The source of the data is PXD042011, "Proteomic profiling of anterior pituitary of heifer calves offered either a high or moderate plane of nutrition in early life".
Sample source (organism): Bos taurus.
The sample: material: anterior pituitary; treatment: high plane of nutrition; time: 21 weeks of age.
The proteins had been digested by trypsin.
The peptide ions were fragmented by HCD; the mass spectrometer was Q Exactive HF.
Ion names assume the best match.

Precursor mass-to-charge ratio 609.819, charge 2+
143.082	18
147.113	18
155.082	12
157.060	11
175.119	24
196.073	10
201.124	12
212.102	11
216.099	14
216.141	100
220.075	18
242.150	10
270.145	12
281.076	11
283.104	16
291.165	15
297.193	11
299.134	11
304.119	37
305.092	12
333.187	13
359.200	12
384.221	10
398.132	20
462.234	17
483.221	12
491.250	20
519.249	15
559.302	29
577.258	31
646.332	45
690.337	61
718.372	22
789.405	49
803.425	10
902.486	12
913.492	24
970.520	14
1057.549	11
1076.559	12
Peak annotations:
- 147.113: y1
- 291.165: y3
- 491.250: y5
- 718.372: y7
- 789.405: y8
- 902.486: y9
- 1076.559: y11
- 143.082: b2
- 212.102: b3-H2O
- 299.134: b4-H2O
Call: AASSLANLAEGSK (99%)
PTMs: none; Chemical formula: C50H87N15O20; Theoretical neutral mass: 1217.6252 Da; Share of listed intensity explained: 23%; Bonds covered: 7 of 12; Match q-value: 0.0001; Protein match: WASH complex subunit 2A (WASHC2A, F1MTG3); Organism: Bos taurus; Precursor neutral mass: 1217.623 Da